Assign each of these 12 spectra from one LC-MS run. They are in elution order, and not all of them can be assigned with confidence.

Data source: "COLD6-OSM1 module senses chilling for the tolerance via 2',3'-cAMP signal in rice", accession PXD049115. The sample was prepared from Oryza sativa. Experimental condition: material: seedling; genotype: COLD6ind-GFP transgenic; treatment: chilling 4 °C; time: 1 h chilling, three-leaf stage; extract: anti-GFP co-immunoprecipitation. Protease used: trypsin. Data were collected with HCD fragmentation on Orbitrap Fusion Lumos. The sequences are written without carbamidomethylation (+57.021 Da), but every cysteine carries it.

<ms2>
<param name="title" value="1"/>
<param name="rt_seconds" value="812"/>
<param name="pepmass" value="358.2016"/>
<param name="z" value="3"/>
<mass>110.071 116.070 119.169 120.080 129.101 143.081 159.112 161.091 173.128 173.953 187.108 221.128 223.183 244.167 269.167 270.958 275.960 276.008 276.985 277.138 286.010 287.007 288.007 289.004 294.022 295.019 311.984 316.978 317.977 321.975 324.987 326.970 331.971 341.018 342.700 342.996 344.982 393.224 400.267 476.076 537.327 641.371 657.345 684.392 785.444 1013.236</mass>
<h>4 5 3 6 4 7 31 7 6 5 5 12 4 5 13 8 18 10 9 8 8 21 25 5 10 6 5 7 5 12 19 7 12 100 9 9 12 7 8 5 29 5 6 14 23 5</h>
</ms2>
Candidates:
1) TSVTFHRPK [probable]
Explained peaks: y2 (244.167); y3 (400.267); y4 (537.327); y4++ (269.167); y5 (684.392); y5++ (342.700); y6 (785.444); y6++ (393.224); y1-H2O (129.101); a2 (161.091); imm. H (110.071); imm. F (120.080)

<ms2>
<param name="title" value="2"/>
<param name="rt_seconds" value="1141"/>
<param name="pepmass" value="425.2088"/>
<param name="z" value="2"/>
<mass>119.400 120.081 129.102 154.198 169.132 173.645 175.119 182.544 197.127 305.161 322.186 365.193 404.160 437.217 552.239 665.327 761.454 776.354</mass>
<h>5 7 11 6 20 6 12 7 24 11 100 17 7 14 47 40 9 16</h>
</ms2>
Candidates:
1) SPDIDFR [favoured]
Explained peaks: y1 (175.119); y2 (322.186); y3 (437.217); y5 (665.327); y2-NH3 (305.161); imm. F (120.081)

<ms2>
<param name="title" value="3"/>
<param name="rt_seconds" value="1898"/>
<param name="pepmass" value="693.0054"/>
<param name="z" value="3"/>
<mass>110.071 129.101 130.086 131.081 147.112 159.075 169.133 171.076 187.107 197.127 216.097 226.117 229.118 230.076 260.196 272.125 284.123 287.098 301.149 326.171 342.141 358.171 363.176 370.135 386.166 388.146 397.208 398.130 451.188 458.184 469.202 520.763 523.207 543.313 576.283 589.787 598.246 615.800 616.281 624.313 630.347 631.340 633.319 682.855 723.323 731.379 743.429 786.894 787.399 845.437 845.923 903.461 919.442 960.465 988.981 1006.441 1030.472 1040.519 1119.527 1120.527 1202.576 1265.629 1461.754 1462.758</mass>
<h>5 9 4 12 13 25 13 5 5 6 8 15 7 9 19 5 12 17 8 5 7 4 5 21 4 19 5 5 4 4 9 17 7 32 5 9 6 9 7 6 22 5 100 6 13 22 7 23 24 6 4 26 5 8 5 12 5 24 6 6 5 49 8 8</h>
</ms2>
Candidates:
1) TGGGDVEPVPQHCISPGEIK [secure]
Explained peaks: y1 (147.112); y2 (260.196); y5 (543.313); y6 (630.347); y7 (743.429); y8 (903.461); y9 (1040.519); y9++ (520.763); y11 (1265.629); y11++ (633.319); y12++ (682.855); y13 (1461.754); y13++ (731.379); y15++ (845.437); b2 (159.075); b3 (216.097); b5 (388.146); y1-H2O (129.101); y1-NH3 (130.086); y10-NH3++ (576.283); y11-H2O++ (624.313); y14-H2O++ (786.894); b5-H2O (370.135); b6-H2O (469.202); b7-H2O (598.246); a2 (131.081); internal-PV-CO (169.133); internal-PV (197.127); internal-PQ (226.117); internal-VE (229.118); internal-GGD (230.076); internal-GDV (272.125); internal-PGE (284.123); internal-GGGD (287.098); internal-VEP (326.171); internal-PQH (363.176); internal-PGEI (397.208); internal-PQHC (523.207); internal-PQHCIS (723.323); imm. H (110.071); y14-H2O++ isotope (787.399); y13 isotope (1462.758)

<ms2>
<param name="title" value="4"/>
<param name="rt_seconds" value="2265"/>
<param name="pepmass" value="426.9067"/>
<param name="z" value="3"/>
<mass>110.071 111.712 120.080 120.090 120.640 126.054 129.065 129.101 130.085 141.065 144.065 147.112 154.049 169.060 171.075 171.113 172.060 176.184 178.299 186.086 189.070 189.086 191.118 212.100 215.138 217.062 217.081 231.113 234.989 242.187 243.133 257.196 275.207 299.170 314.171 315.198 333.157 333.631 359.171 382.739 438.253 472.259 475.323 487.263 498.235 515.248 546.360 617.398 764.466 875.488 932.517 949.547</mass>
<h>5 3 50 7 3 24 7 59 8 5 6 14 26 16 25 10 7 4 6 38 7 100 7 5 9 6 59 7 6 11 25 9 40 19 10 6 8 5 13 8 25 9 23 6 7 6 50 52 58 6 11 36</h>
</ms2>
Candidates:
1) SEIGQFAASIKK [secure]
Explained peaks: y1 (147.112); y2 (275.207); y4 (475.323); y5 (546.360); y6 (617.398); y7 (764.466); y7++ (382.739); y9 (949.547); b2 (217.081); b5 (515.248); y1-H2O (129.101); y1-NH3 (130.085); y2-H2O (257.196); y8-NH3 (875.488); y8-NH3++ (438.253); y9-NH3 (932.517); a2 (189.086); internal-IG (171.113); internal-GQ (186.086); internal-EI-CO (215.138); internal-IK (242.187); internal-EI (243.133); internal-IGQ (299.170); internal-GQF (333.157); imm. F (120.080)

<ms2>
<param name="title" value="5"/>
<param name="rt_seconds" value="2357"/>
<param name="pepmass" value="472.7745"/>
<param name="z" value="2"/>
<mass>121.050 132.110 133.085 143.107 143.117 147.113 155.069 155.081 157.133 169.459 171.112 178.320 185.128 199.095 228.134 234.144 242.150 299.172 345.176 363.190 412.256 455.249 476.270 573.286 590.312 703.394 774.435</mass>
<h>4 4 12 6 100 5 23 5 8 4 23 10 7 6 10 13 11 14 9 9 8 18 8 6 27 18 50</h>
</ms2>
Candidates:
1) GIALNLESK [secure]
Explained peaks: y1 (147.113); y2 (234.144); y3 (363.190); y4 (476.270); y5 (590.312); y6 (703.394); y7 (774.435); b2 (171.112); b3 (242.150); y3-H2O (345.176); y5-NH3 (573.286); a2 (143.117); internal-IA-CO (157.133); internal-IA (185.128); internal-LN (228.134); internal-ALN (299.172); internal-IALN (412.256)

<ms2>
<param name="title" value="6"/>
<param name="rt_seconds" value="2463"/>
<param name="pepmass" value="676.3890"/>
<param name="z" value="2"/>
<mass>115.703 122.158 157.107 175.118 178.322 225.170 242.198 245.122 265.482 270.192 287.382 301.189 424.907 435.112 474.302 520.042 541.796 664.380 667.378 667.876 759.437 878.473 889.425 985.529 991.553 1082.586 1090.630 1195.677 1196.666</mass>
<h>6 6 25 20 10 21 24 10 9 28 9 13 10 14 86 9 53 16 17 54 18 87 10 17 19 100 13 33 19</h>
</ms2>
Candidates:
1) RLPPEAVDLVSR [secure]
Explained peaks: y1 (175.118); y4 (474.302); y7 (759.437); y9 (985.529); y10 (1082.586); y10++ (541.796); y11 (1195.677); b2 (270.192); b6 (664.380); b8 (878.473); b9 (991.553); b10 (1090.630); y1-H2O (157.107); y2-NH3 (245.122); a2 (242.198); p-H2O++ (667.378); p-NH3++ (667.876)

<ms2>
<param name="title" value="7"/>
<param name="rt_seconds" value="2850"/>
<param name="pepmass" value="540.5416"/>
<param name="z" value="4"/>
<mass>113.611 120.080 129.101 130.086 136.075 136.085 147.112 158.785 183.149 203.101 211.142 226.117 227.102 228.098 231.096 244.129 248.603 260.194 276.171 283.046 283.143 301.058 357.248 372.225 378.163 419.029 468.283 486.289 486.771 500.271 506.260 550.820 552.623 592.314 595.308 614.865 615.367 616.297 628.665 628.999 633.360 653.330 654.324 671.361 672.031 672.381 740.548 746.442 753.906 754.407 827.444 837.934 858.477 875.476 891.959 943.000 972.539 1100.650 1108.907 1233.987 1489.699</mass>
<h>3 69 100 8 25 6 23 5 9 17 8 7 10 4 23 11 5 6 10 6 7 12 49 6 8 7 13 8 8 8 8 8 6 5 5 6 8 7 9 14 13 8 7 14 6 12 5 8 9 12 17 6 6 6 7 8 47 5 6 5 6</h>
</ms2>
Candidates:
1) FKTEFYDKKPELFEPLK [secure]
Explained peaks: y1 (147.112); y2 (260.194); y3 (357.248); y4 (486.289); y5 (633.360); y6 (746.442); y7 (875.476); y8 (972.539); y8++ (486.771); y9 (1100.650); y9++ (550.820); y10++ (614.865); y11++ (672.381); y12++ (753.906); y13++ (827.444); y14++ (891.959); y15+++ (628.665); y16+++ (671.361); b2 (276.171); b4 (506.260); b5 (653.330); y1-H2O (129.101); y1-NH3 (130.086); y4-H2O (468.283); internal-PL-CO (183.149); internal-TE-CO (203.101); internal-PL (211.142); internal-PE (227.102); internal-TE (231.096); internal-DK (244.129); internal-DKK (372.225); internal-TEF (378.163); internal-PELFE (616.297); imm. F (120.080); imm. Y (136.075); y10++ isotope (615.367); y15+++ isotope (628.999); y12++ isotope (754.407)

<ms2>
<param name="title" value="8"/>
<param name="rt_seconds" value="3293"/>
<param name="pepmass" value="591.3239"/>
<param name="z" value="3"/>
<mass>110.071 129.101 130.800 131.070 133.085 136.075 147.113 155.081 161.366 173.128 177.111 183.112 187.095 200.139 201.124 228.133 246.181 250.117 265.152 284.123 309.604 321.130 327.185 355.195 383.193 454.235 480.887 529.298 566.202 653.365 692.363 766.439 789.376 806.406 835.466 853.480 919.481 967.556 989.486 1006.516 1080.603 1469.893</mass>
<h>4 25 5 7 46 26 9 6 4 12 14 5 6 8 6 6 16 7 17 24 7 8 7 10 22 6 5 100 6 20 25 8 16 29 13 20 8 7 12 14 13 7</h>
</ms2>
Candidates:
1) AKGPLGELSLNYPGEVK [secure]
Explained peaks: y1 (147.113); y2 (246.181); y5 (529.298); y5++ (265.152); y6 (692.363); y7 (806.406); y8 (919.481); y9 (1006.516); b2 (200.139); b7 (653.365); b7++ (327.185); b8 (766.439); b9 (853.480); b11 (1080.603); y1-H2O (129.101); y7-NH3 (789.376); y9-NH3 (989.486); b2-NH3 (183.112); b9-H2O (835.466); internal-GP (155.081); internal-LS-CO (173.128); internal-LS (201.124); internal-LN (228.133); internal-PGE (284.123); internal-PGEV (383.193); imm. Y (136.075)

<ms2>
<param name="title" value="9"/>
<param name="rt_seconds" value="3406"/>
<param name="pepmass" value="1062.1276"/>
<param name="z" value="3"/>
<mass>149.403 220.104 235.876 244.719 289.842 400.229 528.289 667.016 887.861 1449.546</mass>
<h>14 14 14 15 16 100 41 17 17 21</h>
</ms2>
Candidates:
1) SEVGDAQLQNALDYACGSCADCSAIQPGAR [uncertain]
Explained peaks: y4 (400.229); y5 (528.289)

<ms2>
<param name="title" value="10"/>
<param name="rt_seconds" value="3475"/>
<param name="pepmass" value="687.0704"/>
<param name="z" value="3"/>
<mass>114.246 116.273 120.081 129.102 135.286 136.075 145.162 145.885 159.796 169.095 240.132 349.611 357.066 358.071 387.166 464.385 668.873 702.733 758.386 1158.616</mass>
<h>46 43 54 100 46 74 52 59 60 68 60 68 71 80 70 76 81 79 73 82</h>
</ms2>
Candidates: no reliable match

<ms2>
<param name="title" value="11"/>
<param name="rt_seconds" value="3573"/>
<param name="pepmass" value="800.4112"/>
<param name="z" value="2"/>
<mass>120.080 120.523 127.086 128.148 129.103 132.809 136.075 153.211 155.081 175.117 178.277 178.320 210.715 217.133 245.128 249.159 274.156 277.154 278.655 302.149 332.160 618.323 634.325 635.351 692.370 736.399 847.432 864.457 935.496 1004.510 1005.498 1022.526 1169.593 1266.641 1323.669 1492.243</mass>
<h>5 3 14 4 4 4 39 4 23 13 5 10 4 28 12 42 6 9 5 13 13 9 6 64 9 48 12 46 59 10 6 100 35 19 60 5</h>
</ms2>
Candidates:
1) YLGPFSAQTPSYLR [secure]
Explained peaks: y1 (175.117); y5 (635.351); y6 (736.399); y7 (864.457); y8 (935.496); y9 (1022.526); y10 (1169.593); y11 (1266.641); y12 (1323.669); b2 (277.154); y5-NH3 (618.323); y7-NH3 (847.432); y9-H2O (1004.510); y9-NH3 (1005.498); a2 (249.159); internal-GP-CO (127.086); internal-GP (155.081); internal-PF-CO (217.133); internal-PF (245.128); internal-GPF (302.149); internal-PFS (332.160); imm. F (120.080); imm. Y (136.075)

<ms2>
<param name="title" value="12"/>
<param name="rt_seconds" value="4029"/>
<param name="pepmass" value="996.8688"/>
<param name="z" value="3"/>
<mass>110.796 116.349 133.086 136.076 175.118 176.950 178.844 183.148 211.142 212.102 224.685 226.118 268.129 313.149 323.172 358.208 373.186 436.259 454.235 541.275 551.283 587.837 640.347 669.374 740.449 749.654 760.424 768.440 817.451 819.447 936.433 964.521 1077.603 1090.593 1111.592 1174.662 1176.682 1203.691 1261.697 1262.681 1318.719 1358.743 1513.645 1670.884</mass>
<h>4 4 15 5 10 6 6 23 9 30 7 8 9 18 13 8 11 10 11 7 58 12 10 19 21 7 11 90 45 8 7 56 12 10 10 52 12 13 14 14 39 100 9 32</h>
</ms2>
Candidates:
1) KPAPAGFVPPQLDPNTPSPIFGGSTGGLLR [probable]
Explained peaks: y1 (175.118); y8 (760.424); y9 (817.451); y10 (964.521); y11 (1077.603); y12 (1174.662); y12++ (587.837); y13 (1261.697); y14 (1358.743); y17 (1670.884); y25++ (1262.681); b7 (669.374); b8 (768.440); b11 (1090.593); b12 (1203.691); b13 (1318.719); a8 (740.449); internal-PI-CO (183.148); internal-PI (211.142); internal-PN (212.102); internal-PQ (226.118); internal-PNT (313.149); internal-PPQ (323.172); internal-PAGF (373.186); internal-PPQL (436.259); internal-PAPAGF (541.275); internal-PPQLD (551.283)